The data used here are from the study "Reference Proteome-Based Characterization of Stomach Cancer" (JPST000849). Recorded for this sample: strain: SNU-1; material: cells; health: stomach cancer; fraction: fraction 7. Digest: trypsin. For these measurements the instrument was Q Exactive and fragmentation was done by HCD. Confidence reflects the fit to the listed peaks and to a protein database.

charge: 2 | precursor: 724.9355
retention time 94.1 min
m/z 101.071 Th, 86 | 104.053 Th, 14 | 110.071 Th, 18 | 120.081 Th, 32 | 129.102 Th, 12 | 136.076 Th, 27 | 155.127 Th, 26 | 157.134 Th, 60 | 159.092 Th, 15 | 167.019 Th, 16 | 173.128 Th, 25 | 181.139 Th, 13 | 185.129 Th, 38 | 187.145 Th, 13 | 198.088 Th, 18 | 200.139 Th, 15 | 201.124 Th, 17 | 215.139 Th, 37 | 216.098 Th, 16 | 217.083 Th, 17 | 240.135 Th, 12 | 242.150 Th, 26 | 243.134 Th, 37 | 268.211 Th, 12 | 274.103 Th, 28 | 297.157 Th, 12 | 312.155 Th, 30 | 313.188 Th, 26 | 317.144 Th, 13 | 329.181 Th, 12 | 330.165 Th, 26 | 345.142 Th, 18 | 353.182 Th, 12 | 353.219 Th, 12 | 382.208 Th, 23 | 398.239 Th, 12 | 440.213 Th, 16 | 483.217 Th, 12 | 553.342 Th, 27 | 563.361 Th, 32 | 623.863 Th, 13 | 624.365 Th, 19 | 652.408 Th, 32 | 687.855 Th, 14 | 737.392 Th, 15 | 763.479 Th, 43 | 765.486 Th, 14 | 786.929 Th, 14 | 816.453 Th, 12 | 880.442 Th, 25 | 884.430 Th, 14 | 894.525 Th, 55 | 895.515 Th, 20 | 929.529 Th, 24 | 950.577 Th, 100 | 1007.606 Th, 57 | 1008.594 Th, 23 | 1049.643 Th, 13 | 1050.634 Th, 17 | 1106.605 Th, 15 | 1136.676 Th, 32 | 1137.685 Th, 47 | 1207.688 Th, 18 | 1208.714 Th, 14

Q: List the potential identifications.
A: ALQSVGQIVGEVLK[Label:13C(6)15N(2)]
Confidence in the match: 99%
Alternatives: -

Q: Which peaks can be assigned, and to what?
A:
101.07 → immonium Q
155.13 → y1
157.13 → a2
185.13 → b2
268.21 → y2
313.19 → b3
329.18 → internal-LQS
382.21 → b4-H2O
398.24 → internal-VGQI
553.34 → y5
623.86 → y12-H2O(2+)
624.37 → y12-NH3(2+)
652.41 → y6
765.49 → y7
950.58 → y9
1049.64 → y10
1136.68 → y11

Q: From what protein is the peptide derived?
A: 26S proteasome regulatory subunit 10B (PSMC6, P62333), residues 49 to 62.

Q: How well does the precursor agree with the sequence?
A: Calc. m/z 724.9318, error +5.2 ppm.

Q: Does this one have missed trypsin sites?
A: No site was missed.